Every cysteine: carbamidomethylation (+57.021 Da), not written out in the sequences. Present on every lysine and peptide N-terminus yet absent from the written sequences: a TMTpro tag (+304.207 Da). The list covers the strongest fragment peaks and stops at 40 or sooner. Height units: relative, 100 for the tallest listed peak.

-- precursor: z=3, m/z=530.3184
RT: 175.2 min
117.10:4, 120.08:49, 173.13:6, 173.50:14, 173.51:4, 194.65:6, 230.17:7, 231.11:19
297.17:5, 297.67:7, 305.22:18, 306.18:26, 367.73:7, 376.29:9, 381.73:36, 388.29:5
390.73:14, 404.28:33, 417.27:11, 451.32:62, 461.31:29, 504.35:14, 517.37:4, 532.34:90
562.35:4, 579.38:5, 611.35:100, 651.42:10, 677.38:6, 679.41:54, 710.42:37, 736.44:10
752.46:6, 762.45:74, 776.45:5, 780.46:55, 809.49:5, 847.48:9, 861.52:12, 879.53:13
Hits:
#1 VGAFTVVCK - near certain, 99%
Chemical formula: C60[13C]14H123N13[15N]4O18S | Calculated mass: 1587.9304 Da | Share of listed intensity explained: 80% | Bond coverage: 8 of 8 | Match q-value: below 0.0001 | Neutral mass: 1587.933 Da
Peaks accounted for: 611.35 y2, 532.34 b3, 762.45 b5-H2O, 451.32 y1, 780.46 b5, 679.41 b4, 120.08 imm. F, 710.42 y3, 404.28 b1, 461.31 b2, 306.18 y2 2+, 305.22 cleaved tag, 504.35 a3, 879.53 b6, 861.52 b6-H2O, 651.42 a4, 376.29 a1, 297.67 y2-NH3 2+, 752.46 a5, 809.49 y4

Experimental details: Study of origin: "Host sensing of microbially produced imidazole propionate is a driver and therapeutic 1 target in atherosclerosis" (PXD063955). organism=Mus musculus. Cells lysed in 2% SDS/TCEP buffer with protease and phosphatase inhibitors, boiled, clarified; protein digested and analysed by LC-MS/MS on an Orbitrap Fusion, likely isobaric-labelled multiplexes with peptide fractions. Proteins were digested with trypsin. Spectra were acquired by HCD fragmentation; the instrument was Orbitrap Fusion.